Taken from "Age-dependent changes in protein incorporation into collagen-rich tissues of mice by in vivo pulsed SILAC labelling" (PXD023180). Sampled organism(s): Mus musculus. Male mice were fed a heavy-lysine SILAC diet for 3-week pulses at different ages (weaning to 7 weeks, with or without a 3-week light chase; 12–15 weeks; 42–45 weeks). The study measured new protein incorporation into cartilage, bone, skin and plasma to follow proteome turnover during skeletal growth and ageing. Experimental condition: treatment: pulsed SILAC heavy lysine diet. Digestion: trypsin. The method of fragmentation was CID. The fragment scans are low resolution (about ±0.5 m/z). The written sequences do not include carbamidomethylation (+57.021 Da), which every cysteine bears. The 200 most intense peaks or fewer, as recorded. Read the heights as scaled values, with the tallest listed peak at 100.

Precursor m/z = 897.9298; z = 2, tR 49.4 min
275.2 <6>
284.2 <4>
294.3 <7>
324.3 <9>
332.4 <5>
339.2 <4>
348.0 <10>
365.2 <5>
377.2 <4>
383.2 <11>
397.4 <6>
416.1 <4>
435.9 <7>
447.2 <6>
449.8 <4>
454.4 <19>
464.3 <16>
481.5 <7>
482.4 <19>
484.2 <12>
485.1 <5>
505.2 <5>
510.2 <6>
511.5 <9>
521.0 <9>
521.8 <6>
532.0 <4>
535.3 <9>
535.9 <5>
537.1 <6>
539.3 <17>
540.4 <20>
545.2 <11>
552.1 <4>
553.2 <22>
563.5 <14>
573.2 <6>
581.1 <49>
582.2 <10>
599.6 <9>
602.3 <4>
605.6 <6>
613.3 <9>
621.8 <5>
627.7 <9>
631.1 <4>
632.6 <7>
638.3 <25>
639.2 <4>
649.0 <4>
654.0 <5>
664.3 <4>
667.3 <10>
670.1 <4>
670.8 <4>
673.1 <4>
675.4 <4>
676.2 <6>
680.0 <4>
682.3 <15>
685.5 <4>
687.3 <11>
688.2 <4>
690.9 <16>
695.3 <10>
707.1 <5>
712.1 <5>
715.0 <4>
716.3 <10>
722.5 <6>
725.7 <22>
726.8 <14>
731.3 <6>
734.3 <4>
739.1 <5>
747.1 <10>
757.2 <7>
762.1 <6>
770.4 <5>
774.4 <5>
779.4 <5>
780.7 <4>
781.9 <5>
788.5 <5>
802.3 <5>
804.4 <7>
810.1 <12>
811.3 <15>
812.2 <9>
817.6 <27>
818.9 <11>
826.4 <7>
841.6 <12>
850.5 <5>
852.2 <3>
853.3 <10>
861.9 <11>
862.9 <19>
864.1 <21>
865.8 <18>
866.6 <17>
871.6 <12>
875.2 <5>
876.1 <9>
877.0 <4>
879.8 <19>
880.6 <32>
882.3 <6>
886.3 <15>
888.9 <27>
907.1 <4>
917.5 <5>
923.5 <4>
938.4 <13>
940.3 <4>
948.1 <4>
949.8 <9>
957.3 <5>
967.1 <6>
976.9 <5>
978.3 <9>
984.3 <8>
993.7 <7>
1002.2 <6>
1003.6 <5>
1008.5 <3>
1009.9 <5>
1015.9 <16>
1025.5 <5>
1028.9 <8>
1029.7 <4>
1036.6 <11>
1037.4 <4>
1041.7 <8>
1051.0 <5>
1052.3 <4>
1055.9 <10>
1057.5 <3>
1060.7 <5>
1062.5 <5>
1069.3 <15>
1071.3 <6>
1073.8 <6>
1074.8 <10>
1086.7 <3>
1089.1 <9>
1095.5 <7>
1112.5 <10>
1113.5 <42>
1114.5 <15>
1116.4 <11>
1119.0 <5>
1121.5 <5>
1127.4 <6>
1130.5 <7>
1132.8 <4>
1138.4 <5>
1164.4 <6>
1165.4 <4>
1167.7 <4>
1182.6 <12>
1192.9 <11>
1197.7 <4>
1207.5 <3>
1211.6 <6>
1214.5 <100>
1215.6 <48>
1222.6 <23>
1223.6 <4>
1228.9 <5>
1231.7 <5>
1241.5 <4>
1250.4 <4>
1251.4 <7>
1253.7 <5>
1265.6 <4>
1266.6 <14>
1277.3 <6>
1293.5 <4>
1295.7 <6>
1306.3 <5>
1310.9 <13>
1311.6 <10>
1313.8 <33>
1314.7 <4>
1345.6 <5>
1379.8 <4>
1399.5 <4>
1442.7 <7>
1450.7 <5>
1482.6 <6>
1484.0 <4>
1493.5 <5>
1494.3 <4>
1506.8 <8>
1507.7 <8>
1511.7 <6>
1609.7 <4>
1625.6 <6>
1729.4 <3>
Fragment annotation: y2 +MK(+6.02) 284.2, y4 +SL 484.2, y5 +E 613.3, y8 +EEI 984.3, y9 +E 1113.5, y10 +T 1214.5, y11 +V 1313.8, y12 +H 1450.7, y12²⁺ 725.7, y14²⁺ +GE 818.9, b5 482.4, b6 +V 581.1, b7 +T 682.3, b8 +E 811.3, b9 +E 940.3, b10 +E 1069.3, b11 +I 1182.6, b14 +ESL 1511.7, y9-H2O 1095.5, y11-H2O 1295.7, b5-H2O 464.3, b7-H2O 664.3, b12-H2O 1293.5, a6 553.2, prec-H2O²⁺ 888.9, y4 isotope 485.1, b6 isotope 582.2, b8 isotope 812.2, y9 isotope 1114.5, y10 isotope 1215.6, y11 isotope 1314.7
Best candidate: ASGEHVTEEEIESLMK(+6.02)
Probability: 99%
Other candidates: none found
Modifications: a heavy SILAC label on K16 | Error: +0.1 ppm | Matched intensity: 30% | Bonds covered: 11 of 15 | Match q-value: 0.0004 | Residues whose order the peaks leave open: A1-S2, G3-E4, S13-L14, M15-K16